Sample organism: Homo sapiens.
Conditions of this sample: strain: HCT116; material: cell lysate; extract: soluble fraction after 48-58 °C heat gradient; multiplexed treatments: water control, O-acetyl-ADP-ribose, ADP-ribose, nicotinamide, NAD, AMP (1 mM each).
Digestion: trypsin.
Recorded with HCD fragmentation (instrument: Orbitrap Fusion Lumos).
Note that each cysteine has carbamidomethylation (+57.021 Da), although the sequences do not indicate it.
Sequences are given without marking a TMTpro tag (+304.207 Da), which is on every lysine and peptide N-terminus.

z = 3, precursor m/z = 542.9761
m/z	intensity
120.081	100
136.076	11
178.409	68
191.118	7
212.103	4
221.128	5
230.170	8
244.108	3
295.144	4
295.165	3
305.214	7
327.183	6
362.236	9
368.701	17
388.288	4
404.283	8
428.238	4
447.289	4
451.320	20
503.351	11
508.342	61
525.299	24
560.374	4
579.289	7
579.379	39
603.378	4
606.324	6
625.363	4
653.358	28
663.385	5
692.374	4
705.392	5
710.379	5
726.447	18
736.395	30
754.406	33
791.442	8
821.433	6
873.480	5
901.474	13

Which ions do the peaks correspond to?
120.081 F immonium
136.076 Y immonium
295.144 FF internal
305.214 whole tag
362.236 b1
451.320 y1
508.342 y2
525.299 b2
579.379 y3
625.363 a3
653.358 b3
726.447 y4
736.395 b4-H2O
754.406 b4
873.480 a5
901.474 b5

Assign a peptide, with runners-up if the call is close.
GYQTFFAGK
Certainty: confident, 99%
Close rivals: -

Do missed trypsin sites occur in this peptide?
Zero missed sites.

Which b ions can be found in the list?
b1, b2, b3, b4 and b5.

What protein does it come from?
N-acetylglucosamine-6-sulfatase (GNS, P15586), residues 141 to 149.

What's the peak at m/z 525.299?
You are looking at b2 at m/z 525.299, which corresponds to the first 2 residues (GY), charge 1+.